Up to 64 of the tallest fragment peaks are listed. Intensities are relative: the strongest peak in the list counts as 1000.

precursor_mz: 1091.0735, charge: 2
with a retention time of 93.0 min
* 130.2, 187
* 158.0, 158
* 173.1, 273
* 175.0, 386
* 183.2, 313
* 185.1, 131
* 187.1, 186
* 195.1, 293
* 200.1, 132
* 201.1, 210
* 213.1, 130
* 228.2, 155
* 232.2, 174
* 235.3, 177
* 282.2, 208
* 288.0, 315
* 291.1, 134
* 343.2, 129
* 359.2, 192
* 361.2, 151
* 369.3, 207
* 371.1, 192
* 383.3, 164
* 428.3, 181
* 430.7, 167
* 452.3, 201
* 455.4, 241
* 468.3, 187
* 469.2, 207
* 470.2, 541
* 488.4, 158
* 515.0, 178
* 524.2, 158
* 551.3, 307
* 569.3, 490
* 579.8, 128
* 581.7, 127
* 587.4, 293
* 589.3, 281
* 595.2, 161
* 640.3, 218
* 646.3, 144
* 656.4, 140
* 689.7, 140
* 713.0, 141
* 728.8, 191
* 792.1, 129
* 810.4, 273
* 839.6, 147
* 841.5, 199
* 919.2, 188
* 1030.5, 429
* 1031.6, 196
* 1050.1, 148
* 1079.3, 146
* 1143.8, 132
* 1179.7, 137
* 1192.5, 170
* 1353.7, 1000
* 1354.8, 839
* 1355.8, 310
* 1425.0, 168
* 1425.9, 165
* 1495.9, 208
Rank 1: TADVTVVAAPLLPSAADVEADR (0.99)
Molecular formula: C94H157N25O34
Theoretical neutral mass: 2180.1325 Da
Precursor error: -0.0 ppm
Backbone bonds with an ion: 11 of 21
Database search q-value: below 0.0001
Measured neutral mass: 2180.132 Da
Residues whose order the peaks leave open: T1-A2, V4-T5, P10-L12, P13-D17, V18-E19, A20-D21
Assignments:
- y1-NH3, 158.0
- b2, 173.1
- y1, 175.0
- b3, 288.0
- y3-H2O, 343.2
- a4, 359.2
- y3, 361.2
- b5-H2O, 470.2
- b5, 488.4
- b6-H2O, 569.3
- b6, 587.4
- y5, 589.3
- y14++, 713.0
- b9-H2O, 810.4
- y10, 1030.5
- y10 iso1, 1031.6
- y13, 1353.7
- y13 iso1, 1354.8
- y15, 1495.9

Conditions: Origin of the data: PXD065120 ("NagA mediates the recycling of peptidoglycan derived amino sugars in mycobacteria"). Source organism: Mycolicibacterium smegmatis. Whole-cell proteomics of Mycobacterium smegmatis wild type and a nagA deletion mutant grown in 7H9 medium to mid-exponential phase. The study asks how loss of the GlcNAc-6-P deacetylase NagA changes cell wall related protein abundance. Conditions of this sample: material: whole cells; medium: Middlebrook 7H9; time: mid-exponential phase (OD600 0.8); genotype: nagA deletion mutant. Enzyme used for proteolysis: trypsin. MS instrument: Orbitrap Fusion. Expect fragment mass errors of up to 0.5 m/z.